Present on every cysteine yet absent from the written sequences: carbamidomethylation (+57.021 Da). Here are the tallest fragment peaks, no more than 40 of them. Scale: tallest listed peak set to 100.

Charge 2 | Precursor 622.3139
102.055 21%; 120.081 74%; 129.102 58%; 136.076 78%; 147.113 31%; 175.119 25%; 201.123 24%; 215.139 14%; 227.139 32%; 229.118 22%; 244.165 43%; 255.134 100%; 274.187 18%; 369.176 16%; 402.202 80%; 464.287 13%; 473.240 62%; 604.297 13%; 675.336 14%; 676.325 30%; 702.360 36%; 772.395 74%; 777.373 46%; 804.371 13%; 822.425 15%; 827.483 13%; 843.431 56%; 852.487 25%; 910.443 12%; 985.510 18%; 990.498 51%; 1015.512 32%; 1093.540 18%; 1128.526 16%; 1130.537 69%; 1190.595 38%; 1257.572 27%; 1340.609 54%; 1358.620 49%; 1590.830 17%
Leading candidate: IDM(+31.99)STTVLGFK [probable]
Molecular formula: C54H90N12O19S; Theoretical neutral mass: 1242.6166 Da; Intensity explained: 24%; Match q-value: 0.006; Residues the ladder does not order: S4-V7, L8-F10
Peak labels:
120.081,immonium F
1130.537,y10
129.102,y1-H2O
1015.512,y9
147.113,y1
852.487,y8
201.123,a2
229.118,b2
464.287,y4

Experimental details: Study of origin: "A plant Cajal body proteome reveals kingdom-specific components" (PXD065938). Biological source: Nicotiana benthamiana. The sample: material: leaf nuclear fractions and isolated Cajal bodies; extract: fluorescence-activated sorted nuclei and particles, crosslink reversed; method: label-free, Orbitrap Exploris 480, top20 HCD; pooled peak list. Proteins were proteolysed with trypsin. Processing: isotope clusters collapsed and converted to charge 1; other peaks left as measured.